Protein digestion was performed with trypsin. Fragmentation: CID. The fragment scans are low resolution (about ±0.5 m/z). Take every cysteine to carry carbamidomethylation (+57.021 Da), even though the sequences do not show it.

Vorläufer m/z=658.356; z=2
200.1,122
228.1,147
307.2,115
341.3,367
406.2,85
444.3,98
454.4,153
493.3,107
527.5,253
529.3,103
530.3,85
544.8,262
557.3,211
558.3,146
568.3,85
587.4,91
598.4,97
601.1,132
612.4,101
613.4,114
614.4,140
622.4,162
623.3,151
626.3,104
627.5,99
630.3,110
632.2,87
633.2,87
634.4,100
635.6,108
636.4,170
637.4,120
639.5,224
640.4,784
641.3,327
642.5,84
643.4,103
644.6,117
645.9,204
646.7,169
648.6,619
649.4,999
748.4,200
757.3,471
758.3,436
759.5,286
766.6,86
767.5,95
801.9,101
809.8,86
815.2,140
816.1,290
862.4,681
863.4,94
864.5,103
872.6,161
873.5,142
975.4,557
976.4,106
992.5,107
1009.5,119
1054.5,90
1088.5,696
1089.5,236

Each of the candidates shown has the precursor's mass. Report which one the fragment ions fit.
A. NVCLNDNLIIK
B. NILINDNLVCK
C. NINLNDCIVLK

Candidate B, NILINDNLVCK.

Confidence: near certain, 99%
Peak assignments: 200.1 -> a2, 228.1 -> b2, 307.2 -> y2, 341.3 -> b3, 406.2 -> y3, 454.4 -> b4, 544.8 -> y9 2+, 568.3 -> b5, 633.2 -> y5, 649.4 -> parent-H2O 2+, 748.4 -> y6, 862.4 -> y7, 863.4 -> y7 isotope, 975.4 -> y8, 976.4 -> y8 isotope, 992.5 -> b9-NH3, 1009.5 -> b9, 1088.5 -> y9, 1089.5 -> y9 isotope